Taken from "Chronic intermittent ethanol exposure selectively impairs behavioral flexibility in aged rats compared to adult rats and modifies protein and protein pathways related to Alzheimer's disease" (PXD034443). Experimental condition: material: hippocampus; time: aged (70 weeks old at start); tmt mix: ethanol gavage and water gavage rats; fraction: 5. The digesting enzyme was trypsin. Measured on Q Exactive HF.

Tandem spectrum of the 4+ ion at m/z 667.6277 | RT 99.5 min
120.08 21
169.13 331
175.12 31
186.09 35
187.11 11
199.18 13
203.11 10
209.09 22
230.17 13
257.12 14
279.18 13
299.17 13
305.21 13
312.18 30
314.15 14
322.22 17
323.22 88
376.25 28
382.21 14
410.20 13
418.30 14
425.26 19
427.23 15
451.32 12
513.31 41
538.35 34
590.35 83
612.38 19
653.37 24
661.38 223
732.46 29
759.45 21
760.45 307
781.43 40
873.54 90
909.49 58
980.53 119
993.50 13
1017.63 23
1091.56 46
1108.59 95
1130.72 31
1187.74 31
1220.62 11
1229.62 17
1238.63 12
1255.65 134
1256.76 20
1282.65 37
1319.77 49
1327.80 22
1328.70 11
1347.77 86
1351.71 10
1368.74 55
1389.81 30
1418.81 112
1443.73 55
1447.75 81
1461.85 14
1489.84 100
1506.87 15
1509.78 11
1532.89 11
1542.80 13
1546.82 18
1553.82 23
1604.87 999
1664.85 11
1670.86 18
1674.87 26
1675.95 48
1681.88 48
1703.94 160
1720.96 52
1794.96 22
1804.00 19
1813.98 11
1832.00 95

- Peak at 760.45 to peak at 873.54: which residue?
  The peaks are 113.09 apart, matching leucine or isoleucine (L/I) with residue mass 113.08.

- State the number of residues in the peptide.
  It contains 22 residues.

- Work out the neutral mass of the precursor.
  It comes to 2666.482 Da, via (m/z − 1.00728) × 4.

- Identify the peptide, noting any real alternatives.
  [TMTpro]-LGDAVILGAGQLFQAQQDLLHR 99%

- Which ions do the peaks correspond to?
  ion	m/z
imm F	120.08
y1	175.12
internal-GAG	186.09
internal-AGQ	257.12
internal-GQL	299.17
intact tag	305.21
y2	312.18
internal-GAGQ	314.15
b1	418.30
y3	425.26
y4	538.35
b3	590.35
y5	653.37
b4	661.38
a5	732.46
b5	760.45
y6	781.43
b6	873.54
y7	909.49
y8	980.53
y9-17	1091.56
y9	1108.59
y10-17	1238.63
y10	1255.65
y11-17	1351.71
y11	1368.74
y13	1553.82
y15-17	1664.85
y15	1681.88
y16	1794.96

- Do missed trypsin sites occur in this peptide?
  There are none.